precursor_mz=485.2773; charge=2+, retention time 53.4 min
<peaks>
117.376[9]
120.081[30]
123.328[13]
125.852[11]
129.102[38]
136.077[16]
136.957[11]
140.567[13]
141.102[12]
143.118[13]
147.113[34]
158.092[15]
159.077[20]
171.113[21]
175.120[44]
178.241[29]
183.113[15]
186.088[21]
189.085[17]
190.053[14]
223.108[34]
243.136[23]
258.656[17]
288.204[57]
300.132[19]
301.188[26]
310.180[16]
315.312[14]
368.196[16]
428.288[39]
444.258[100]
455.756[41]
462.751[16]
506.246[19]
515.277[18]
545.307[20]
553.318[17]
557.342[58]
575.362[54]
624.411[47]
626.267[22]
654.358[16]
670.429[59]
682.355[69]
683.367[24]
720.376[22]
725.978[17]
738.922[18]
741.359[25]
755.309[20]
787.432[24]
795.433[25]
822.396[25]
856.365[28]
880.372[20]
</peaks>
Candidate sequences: {"(+26.02)-RIEQELR": "70%", "GGGQIIPTAR": "5%", "something unlisted": "25%"}
More than one peptide fits the precursor and some of the fragments.
Measured neutral mass: 968.540 Da
Ion assignments (best match): 175.12 y1, 288.20 y2, 545.31 y4, 787.43 y6, 682.36 b5, 795.43 b6, 158.09 y1-NH3, 654.36 a5

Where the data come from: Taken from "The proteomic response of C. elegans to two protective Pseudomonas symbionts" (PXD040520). The sample is from Caenorhabditis elegans. Sample conditions: material: whole body; genotype: wild type; treatment: Escherichia coli OP50 (control); time: 12 h post L4 (young adult); medium: peptone-free medium plates. The peptides result from digestion with trypsin. Instrument and fragmentation method: Orbitrap Fusion Lumos, HCD.